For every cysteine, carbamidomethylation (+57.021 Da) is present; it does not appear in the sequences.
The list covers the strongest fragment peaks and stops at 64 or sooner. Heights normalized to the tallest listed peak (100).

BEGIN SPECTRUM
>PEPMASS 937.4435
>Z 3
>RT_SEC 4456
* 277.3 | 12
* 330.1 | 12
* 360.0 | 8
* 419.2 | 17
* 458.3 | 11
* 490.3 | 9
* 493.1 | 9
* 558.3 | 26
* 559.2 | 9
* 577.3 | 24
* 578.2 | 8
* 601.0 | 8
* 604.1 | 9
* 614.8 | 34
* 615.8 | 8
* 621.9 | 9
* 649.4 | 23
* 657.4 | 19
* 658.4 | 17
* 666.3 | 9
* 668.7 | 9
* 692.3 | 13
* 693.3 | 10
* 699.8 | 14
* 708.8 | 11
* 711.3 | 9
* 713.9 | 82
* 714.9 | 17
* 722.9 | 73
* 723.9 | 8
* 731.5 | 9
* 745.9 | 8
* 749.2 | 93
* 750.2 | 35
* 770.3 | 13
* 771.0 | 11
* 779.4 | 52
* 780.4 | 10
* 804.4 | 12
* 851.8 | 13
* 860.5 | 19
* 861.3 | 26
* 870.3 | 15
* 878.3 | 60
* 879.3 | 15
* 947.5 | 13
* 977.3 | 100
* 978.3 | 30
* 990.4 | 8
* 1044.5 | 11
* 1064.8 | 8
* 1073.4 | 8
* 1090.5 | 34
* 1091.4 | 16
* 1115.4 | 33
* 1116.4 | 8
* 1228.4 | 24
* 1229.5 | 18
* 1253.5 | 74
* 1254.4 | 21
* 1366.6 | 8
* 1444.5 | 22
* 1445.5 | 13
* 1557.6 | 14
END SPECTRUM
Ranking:
1) LADCSERDPALSEIYIVEGDSAGGSAK (99%)
Modifications: only the fixed ones; Molecular formula: C117H188N32O46S; Error: +0.4 ppm; Explained intensity: 72%; Backbone bonds with an ion: 12 of 26; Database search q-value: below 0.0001; Protein match: DNA gyrase subunit B (gyrB, D6GSU7); Organism: Filifactor alocis; Neutral mass: 2809.309 Da; Order not fixed by the main ion series: L1-R7, D8-A10, S12-E13, S21-A22, G23-K27
Peak identities: 977.3 is y11; 749.2 is y9; 713.9 is b13-H2O++; 1253.5 is y13 or b24++; 722.9 is b13++; 878.3 is y10; 779.4 is b14++; 750.2 is y9 isotope; 1090.5 is y12; 614.8 is b11++; 1115.4 is b10; 978.3 is y11 isotope; 861.3 is b15++ or y10-NH3; 558.3 is b10++; 577.3 is y7; 1228.4 is b11; 1444.5 is b13; 1229.5 is b11 isotope; 419.2 is y5; 1091.4 is y12 isotope; 879.3 is y10 isotope; 1557.6 is b14; 1445.5 is b13 isotope; 692.3 is y8; 851.8 is b15-H2O++; 770.3 is b14-H2O++; 990.4 is y20++; 1366.6 is y14; 1116.4 is b10 isotope; 1073.4 is y12-NH3; 578.2 is y7 isotope

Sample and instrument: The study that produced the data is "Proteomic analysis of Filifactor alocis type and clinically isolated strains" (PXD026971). Species sampled: Filifactor alocis. The study compares the whole proteomes of a Filifactor alocis reference strain and nine clinical oral isolates by label-free quantification, in triplicate cultures per strain. Strains carrying the RTX toxin gene ftxA are compared with strains lacking it. Plate-grown cells (FAA, anaerobic, 3 days) suspended in PBS, digested with PreOmics iST kit; nano-LC C18 (EASY-Spray) 110 min gradient, Orbitrap Fusion DDA, HCD ion trap MS/MS; pooled reference sample for Progenesis label-free quantification. Conditions of this sample: material: cells; medium: fastidious anaerobe agar; time: 3 days; extract: tryptic digest (PreOmics iST). The peptides result from digestion with trypsin. Instrument and fragmentation method: Orbitrap Fusion, HCD. Fragment tolerance: 0.5 m/z.